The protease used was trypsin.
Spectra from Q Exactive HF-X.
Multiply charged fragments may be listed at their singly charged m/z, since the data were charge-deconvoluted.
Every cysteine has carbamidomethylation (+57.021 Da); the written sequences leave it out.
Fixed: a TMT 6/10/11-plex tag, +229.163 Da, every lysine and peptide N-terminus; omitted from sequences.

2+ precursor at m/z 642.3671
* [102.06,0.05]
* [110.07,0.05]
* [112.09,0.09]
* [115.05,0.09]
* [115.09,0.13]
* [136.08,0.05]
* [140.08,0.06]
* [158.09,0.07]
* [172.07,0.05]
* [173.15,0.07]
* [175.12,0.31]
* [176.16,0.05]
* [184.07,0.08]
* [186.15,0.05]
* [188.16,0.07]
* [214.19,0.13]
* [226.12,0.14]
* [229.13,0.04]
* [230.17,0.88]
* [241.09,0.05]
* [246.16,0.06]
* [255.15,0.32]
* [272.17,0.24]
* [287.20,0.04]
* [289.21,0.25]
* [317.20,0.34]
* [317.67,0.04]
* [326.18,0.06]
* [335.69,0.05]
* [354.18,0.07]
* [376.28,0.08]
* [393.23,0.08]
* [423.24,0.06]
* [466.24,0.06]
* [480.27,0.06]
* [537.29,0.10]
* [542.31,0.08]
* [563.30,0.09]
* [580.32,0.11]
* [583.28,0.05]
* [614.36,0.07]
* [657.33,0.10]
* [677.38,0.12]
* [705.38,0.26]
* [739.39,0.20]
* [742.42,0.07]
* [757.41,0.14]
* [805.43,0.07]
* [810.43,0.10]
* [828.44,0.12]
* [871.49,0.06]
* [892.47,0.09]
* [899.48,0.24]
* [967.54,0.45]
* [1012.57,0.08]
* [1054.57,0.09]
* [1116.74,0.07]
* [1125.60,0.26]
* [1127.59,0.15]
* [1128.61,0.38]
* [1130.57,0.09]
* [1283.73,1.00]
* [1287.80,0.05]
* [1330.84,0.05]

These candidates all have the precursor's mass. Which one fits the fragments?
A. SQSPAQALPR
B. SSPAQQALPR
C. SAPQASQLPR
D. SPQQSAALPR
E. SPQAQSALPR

Option: D; peptide: SPQQSAALPR. Series b and y, matched ions: 7 for A, 7 for B, 6 for C, 11 for D and 9 for E.

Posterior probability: 0.99
Matched peaks: 112.09 (imm R-17); 158.09 (y1-17); 175.12 (y1); 230.17 (whole tag); 255.15 (y2-17); 272.17 (y2); 289.21 (a1); 317.20 (b1); 354.18 (internal PQQ); 542.31 (b3); 583.28 (internal PQQSAA); 614.36 (y6); 739.39 (b5-18); 742.42 (y7); 757.41 (b5); 810.43 (b6-18); 828.44 (b6); 871.49 (a7); 899.48 (b7); 967.54 (y9); 1012.57 (b8); 1283.73 (precursor)